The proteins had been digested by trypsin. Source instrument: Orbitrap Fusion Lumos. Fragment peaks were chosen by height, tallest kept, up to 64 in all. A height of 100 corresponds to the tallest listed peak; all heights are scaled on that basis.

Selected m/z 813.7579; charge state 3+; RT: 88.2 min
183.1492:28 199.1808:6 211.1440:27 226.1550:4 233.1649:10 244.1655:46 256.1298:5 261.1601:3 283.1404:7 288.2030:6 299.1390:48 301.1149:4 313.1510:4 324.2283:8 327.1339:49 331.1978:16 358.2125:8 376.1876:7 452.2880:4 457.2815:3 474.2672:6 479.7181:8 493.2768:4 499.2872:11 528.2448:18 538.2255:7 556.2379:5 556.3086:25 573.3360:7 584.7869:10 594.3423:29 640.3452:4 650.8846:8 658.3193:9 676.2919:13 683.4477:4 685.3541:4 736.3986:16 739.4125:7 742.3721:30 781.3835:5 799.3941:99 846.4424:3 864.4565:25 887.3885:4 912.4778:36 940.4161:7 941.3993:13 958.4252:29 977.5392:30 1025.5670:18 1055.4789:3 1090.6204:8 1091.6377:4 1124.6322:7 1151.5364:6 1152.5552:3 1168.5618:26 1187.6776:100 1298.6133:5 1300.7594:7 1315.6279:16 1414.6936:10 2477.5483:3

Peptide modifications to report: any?
None.

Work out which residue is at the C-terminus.
K (lysine).

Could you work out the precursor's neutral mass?
2438.252 Da, the result of (m/z minus 1.00728) times 3.

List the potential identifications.
FLDANDPNAPLFVLLGGEGPASPK
Certainty: firm, 99%

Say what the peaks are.
244.1655 y2
331.1978 y3
499.2872 y5
556.3086 y6
685.3541 y7
742.3721 y8
799.3941 y9
912.4778 y10
1025.5670 y11
1124.6322 y12
261.1601 b2
376.1876 b3
676.2919 b6
887.3885 b8
958.4252 b9
1055.4789 b10
1168.5618 b11
1315.6279 b12
1414.6936 b13
226.1550 y2-H2O
781.3835 y9-H2O
940.4161 b9-H2O
941.3993 b9-NH3
1151.5364 b11-NH3
1298.6133 b12-NH3
233.1649 a2
183.1492 internal-PL-CO
211.1440 internal-PL
256.1298 internal-PAS
283.1404 internal-PNA
301.1149 internal-DAN
313.1510 internal-GPAS
358.2125 internal-PLF
457.2815 internal-PLFV
493.2768 internal-PNAPL
640.3452 internal-PNAPLF
683.4477 internal-PLFVLL
Another precursor seems to contribute: YYLPIIQYVGELR, charge 2, m/z 813.95; its peaks: y2 288.2030, b2 327.1339, y4 474.2672, y5 573.3360, y6 736.3986, y7 864.4565, y8 977.5392, y9 1090.6204, y10 1187.6776, y11 1300.7594